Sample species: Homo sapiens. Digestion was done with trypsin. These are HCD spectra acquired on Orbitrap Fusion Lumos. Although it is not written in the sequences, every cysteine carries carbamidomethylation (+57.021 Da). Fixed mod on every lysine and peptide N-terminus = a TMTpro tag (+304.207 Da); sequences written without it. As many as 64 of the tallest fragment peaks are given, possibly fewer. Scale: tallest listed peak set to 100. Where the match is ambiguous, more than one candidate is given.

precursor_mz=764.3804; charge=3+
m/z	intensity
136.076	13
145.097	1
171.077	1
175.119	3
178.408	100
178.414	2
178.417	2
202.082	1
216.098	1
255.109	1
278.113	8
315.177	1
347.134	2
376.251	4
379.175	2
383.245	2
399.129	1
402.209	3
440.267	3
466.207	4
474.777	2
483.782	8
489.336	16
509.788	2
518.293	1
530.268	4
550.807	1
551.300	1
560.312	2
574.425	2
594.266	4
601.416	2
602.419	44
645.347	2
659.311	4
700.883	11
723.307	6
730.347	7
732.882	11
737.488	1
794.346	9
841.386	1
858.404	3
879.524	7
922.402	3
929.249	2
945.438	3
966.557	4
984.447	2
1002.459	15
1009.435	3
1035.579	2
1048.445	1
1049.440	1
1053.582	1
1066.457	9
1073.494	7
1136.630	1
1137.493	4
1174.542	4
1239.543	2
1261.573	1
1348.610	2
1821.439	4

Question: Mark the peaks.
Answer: 175.119 (y1 +R), 379.175 (y3 +GM[Oxidation]), 466.207 (y4 +S), 594.266 (y5 +Q), 723.307 (y6 +E), 794.346 (y7 +A), 922.402 (y8 +Q), 1009.435 (y9 +S), 1066.457 (y10 +G), 1137.493 (y11 +A), 376.251 (b1 +A), 489.336 (b2 +L), 602.419 (b3 +I), 879.524 (b5 +YN), 966.557 (b6 +S), 1053.582 (b7 +S), 315.177 (y3-CH4SO), 402.209 (y4-CH4SO), 530.268 (y5-CH4SO), 659.311 (y6-CH4SO), 730.347 (y7-CH4SO), 858.404 (y8-CH4SO), 945.438 (y9-CH4SO), 1002.459 (y10-CH4SO), 1048.445 (y10-H2O), 1049.440 (y10-NH3), 1073.494 (y11-CH4SO), 1174.542 (y12-CH4SO), 1261.573 (y13-CH4SO), 1348.610 (y14-CH4SO), 1035.579 (b7-H2O), 1136.630 (b8-H2O), 574.425 (a3), 216.098 (internal AGS), 136.076 (Imm-Y)

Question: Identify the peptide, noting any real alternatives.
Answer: ALIYNSSTAGSQAEQSGM[Oxidation]R
Reliability: 0.99
Not ruled out: none found

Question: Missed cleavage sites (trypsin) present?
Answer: Missed cleavages: none.

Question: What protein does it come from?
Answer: Pleckstrin homology domain-containing family A member 7 (PLEKHA7, Q6IQ23), residues 240 to 258.